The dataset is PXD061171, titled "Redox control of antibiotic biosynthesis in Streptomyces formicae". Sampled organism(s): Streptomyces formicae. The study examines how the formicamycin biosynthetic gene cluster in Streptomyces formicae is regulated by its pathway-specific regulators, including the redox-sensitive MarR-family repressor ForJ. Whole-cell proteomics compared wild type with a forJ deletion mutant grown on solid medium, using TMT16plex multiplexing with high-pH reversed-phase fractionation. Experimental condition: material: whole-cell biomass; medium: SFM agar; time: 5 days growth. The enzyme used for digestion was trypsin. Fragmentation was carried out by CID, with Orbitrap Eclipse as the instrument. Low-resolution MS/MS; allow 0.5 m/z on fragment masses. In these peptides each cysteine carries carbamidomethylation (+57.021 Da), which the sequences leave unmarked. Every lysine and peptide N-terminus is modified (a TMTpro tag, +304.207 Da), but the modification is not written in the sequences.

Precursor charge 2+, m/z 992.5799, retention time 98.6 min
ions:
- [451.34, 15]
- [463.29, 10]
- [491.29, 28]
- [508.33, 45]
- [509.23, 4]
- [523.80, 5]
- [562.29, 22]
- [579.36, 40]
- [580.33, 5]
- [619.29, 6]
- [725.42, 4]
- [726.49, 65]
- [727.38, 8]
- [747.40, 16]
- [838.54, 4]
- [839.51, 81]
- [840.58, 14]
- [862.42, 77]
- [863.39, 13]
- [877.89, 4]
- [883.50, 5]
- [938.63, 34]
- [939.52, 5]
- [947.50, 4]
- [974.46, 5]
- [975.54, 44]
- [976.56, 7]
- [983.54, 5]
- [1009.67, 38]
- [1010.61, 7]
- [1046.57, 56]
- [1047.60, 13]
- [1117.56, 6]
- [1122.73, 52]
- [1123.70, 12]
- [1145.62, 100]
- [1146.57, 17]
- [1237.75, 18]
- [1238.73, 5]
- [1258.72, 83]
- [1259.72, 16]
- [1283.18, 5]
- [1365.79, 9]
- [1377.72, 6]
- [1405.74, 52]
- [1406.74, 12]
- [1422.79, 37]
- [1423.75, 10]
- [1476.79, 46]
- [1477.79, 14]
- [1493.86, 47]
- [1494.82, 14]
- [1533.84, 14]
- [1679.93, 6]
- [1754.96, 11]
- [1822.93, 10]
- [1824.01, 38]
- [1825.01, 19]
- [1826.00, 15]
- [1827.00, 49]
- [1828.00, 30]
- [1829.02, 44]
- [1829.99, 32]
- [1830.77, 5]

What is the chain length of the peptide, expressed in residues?
The peptide has 13 residues.

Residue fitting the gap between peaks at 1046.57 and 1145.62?
A residue mass of 99.07, that of valine (V), matches the observed gap of 99.05.

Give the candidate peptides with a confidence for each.
WAGQDIAVLFAGK (prob. 99%)

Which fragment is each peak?
451.34 = y1, 463.29 = a1, 491.29 = b1, 508.33 = y2, 509.23 = y2 isotope, 562.29 = b2, 579.36 = y3, 580.33 = y3 isotope, 726.49 = y4, 727.38 = y4 isotope, 747.40 = b4, 839.51 = y5, 840.58 = y5 isotope, 862.42 = b5, 863.39 = b5 isotope, 938.63 = y6, 939.52 = y6 isotope, 947.50 = a6, 975.54 = b6, 976.56 = b6 isotope, 983.54 = p-H2O^2, 1009.67 = y7, 1010.61 = y7 isotope, 1046.57 = b7, 1047.60 = b7 isotope, 1117.56 = a8, 1122.73 = y8, 1123.70 = y8 isotope, 1145.62 = b8, 1146.57 = b8 isotope, 1237.75 = y9, 1238.73 = y9 isotope, 1258.72 = b9, 1259.72 = b9 isotope, 1365.79 = y10, 1377.72 = a10, 1405.74 = b10, 1406.74 = b10 isotope, 1422.79 = y11, 1423.75 = y11 isotope, 1476.79 = b11, 1477.79 = b11 isotope, 1493.86 = y12, 1494.82 = y12 isotope, 1533.84 = b12